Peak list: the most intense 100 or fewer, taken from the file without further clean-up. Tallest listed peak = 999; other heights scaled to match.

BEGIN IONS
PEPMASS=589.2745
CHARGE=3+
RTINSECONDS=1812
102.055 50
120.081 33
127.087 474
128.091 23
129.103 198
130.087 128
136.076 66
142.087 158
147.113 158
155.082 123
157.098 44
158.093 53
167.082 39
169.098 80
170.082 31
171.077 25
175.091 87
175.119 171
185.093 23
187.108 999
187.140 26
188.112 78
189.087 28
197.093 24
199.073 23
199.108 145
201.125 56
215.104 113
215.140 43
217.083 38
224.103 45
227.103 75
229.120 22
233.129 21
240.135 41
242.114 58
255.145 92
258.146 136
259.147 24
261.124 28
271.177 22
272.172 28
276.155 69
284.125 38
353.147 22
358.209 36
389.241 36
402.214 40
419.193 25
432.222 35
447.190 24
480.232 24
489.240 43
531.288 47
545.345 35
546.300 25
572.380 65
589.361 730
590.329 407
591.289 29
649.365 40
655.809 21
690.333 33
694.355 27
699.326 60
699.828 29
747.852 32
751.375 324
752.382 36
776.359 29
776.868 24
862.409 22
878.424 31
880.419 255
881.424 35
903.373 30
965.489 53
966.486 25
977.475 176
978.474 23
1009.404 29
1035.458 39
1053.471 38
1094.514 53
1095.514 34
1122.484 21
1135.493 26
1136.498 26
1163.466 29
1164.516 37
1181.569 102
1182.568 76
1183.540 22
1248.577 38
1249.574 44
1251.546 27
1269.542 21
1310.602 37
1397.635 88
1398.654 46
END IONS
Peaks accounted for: y1 +K at 147.113 | y2 +E at 276.155 | y3 +I at 389.241 | y5 +PY at 649.365 | y7 +C(cam)R at 965.489 | y9 +SE at 1181.569 | y9 2+ at 591.289 | y10 +E at 1310.602 | y10 2+ at 655.809 | y11 +S at 1397.635 | y11 2+ at 699.326 | y12 2+ +P at 747.852 | y13 2+ +G at 776.359 | b2 +DV at 215.104 | y1-H2O at 129.103 | y1-NH3 at 130.087 | y2-H2O at 258.146 | b2-H2O at 197.093 | a2 at 187.108 | int GPS-H2O at 224.103 | int GPS at 242.114 | imm. E at 102.055 | imm. Y at 136.076 | a2 13C at 188.112 | y2-H2O 13C at 259.147 | y11 2+ 13C at 699.828 | y7 13C at 966.486 | y9 13C at 1182.568
Peptide call: DVGPSESEC(cam)RPYIEK, secure, 99%
Mods: carbamidomethylation on C9; Calculated monoisotopic mass: 1764.7989 Da; Precursor error: +1.6 ppm; Explained intensity: 35%; Specificity: one end was not made by the enzyme; Stretches of unproven order: D1-V2, S7-E8, C9-R10, P11-Y12

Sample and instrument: Organism(s): Drosophila melanogaster. Sample conditions: extract: affinity pull-down. Enzyme used for proteolysis: trypsin. Data were collected with HCD fragmentation on Q Exactive.